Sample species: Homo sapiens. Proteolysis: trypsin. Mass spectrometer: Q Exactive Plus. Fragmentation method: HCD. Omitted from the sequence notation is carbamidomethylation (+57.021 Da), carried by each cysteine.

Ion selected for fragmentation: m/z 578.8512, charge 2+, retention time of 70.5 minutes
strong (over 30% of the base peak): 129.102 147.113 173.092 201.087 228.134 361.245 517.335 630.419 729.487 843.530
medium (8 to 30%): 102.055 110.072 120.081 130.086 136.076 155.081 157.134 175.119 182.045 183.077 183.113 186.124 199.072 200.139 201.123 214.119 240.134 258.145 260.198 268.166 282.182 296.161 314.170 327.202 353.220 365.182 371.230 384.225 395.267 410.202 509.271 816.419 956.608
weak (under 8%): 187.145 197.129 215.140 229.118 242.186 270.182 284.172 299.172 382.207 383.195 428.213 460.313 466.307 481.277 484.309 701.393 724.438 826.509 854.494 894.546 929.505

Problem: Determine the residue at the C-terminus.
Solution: Lysine (K)

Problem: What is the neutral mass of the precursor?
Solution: It comes to 1155.688 Da, via (m/z − 1.00728) × 2.

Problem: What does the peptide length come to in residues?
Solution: Number of residues: 11.

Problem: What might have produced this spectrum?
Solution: EAINVIGVTLK [firm]

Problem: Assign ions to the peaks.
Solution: 147.11 = y1; 260.20 = y2; 361.25 = y3; 460.31 = y4; 517.34 = y5; 630.42 = y6; 729.49 = y7; 843.53 = y8; 956.61 = y9; 201.09 = b2; 314.17 = b3; 428.21 = b4; 129.10 = y1-H2O; 130.09 = y1-NH3; 242.19 = y2-H2O; 826.51 = y8-NH3; 183.08 = b2-H2O; 296.16 = b3-H2O; 410.20 = b4-H2O; 509.27 = b5-H2O; 102.06 = a1; 173.09 = a2; 183.11 = internal VT-H2O; 186.12 = internal NV-CO; 187.15 = internal TL-CO; 197.13 = internal TL-H2O; 200.14 = internal IN-CO; 201.12 = internal VT; 214.12 = internal NV; 215.14 = internal TL; 228.13 = internal IN; 240.13 = internal GVT-H2O; 258.15 = internal GVT; 270.18 = internal VIG; 299.17 = internal AIN; 327.20 = internal INV; 371.23 = internal IGVT; 384.23 = internal NVIG

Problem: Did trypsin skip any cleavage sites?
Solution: No, none.

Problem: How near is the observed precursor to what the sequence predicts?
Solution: Error +1.3 ppm vs. calculated m/z 578.8504.

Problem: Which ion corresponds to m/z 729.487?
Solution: Assignment for m/z 729.487: y7, i.e. the last 7 residues (VIGVTLK), charge 1+.